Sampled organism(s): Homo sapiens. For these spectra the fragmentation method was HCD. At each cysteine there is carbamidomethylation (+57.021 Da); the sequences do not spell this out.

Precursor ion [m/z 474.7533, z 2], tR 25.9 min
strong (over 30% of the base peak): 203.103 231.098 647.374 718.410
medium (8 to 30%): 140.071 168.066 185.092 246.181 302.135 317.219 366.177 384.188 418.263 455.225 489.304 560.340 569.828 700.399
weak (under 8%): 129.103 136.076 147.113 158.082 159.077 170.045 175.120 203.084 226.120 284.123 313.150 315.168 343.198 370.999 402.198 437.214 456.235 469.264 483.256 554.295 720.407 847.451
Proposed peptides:
* TEASAATAVK, 0.99
Elemental formula: C39H69N11O16; Calculated monoisotopic mass: 947.4924 Da; Mass error: -0.3 ppm; Matched intensity: 72%; Bonds covered: 9 of 9; Protein: Alpha-1-antichymotrypsin (SERPINA3, P01011); Protein positions: 370-379; Organism: Homo sapiens; Measured neutral mass: 947.492 Da
Fragment assignments:
129.10  y1-H2O
147.11  y1
159.08  int. AS
203.10  a2
231.10  b2
246.18  y2
284.12  b3-H2O
302.14  b3
315.17  int. AATA
317.22  y3
343.20  int. ATAV
418.26  y4
489.30  y5
560.34  y6
647.37  y7
700.40  y8-H2O
718.41  y8
847.45  y9